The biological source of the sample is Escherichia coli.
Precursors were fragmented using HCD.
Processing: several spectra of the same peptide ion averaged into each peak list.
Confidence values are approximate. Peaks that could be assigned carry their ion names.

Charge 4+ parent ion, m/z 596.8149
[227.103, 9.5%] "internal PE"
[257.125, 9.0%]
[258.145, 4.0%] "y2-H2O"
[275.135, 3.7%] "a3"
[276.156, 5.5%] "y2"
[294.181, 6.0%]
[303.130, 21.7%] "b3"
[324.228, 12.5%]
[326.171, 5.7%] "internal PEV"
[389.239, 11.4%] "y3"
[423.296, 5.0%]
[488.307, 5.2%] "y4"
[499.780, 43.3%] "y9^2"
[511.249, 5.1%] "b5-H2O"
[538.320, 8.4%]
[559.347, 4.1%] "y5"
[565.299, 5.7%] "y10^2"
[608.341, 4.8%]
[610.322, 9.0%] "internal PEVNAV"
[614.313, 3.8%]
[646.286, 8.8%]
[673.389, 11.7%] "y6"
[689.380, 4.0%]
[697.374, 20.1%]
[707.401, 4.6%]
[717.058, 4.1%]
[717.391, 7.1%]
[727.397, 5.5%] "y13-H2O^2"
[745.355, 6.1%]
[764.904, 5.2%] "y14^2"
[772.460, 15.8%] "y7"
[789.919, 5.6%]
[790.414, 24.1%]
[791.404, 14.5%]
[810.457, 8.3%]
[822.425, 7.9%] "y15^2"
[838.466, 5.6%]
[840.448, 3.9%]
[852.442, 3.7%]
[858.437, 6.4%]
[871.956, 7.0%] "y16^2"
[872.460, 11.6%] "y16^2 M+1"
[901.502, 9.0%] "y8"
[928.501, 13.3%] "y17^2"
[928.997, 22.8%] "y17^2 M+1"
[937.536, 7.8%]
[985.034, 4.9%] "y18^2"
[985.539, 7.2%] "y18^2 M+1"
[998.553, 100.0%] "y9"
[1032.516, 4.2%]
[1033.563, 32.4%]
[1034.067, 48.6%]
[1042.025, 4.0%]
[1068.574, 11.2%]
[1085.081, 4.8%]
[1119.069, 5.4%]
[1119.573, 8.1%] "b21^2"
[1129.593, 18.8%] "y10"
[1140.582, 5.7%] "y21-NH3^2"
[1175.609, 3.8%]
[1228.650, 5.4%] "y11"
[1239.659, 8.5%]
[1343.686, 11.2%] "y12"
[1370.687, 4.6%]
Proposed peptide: SNTP(ox)ILVDGKDVMPEVNAVLEK
Probability: 0.99
Modifications: oxidation on P4
Calculated monoisotopic mass: 2383.2305 Da
Backbone bonds with an ion: 18 of 21
From protein: Glucose-6-phosphate isomerase (pgi, P0A6T1)
Position in protein: 105-126
Species: Escherichia coli
Stretches of unproven order: S1-T3, G9-K10